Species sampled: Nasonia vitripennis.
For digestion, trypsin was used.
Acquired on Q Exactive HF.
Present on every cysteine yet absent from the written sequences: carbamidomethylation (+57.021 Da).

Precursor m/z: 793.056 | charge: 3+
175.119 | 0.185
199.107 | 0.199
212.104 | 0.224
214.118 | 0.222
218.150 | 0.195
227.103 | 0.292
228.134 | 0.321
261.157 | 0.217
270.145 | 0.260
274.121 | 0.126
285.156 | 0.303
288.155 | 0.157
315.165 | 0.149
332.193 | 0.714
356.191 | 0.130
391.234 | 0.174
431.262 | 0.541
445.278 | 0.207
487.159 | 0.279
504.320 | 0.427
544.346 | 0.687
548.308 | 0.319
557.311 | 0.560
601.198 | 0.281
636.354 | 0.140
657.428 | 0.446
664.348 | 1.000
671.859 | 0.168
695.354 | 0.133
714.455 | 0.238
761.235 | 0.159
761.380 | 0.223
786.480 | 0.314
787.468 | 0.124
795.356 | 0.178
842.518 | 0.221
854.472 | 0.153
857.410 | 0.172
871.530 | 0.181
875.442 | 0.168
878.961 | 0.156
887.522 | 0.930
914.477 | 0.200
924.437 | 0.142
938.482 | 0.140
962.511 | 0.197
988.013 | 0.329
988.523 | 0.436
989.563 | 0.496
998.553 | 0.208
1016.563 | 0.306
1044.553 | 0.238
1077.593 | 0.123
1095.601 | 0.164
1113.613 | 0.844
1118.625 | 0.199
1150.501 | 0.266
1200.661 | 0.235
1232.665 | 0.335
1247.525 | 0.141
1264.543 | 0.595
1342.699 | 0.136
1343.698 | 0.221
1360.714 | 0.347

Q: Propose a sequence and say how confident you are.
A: KYVLCPNCDNPETELLVNAK
Match confidence: secure, 99%

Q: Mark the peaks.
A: 199.107 is internal PE-CO, 212.104 is internal PN, 214.118 is internal VN, 218.150 is y(2)+, 227.103 is internal PE, 274.121 is internal LC, 285.156 is internal VNA, 315.165 is y(3)-NH3+, 332.193 is y(3)+, 391.234 is b(3)+, 431.262 is y(4)+, 487.159 is internal PNCD, 504.320 is b(4)+, 544.346 is y(5)+, 548.308 is y(10)-H2O++, 557.311 is y(10)++, 636.354 is a(5)+, 657.428 is y(6)+, 664.348 is b(5)+, 786.480 is y(7)+, 857.410 is y(15)++, 875.442 is b(7)+, 887.522 is y(8)+, 998.553 is y(9)-H2O+, 1016.563 is y(9)+, 1095.601 is y(10)-H2O+, 1113.613 is y(10)+, 1150.501 is b(9)+, 1247.525 is b(10)-NH3+, 1264.543 is b(10)+, 1342.699 is y(12)+, 1343.698 is y(12)+ 13C

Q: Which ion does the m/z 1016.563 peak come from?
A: m/z 1016.563: y(9)+, the last 9 residues (ETELLVNAK), charge 1+.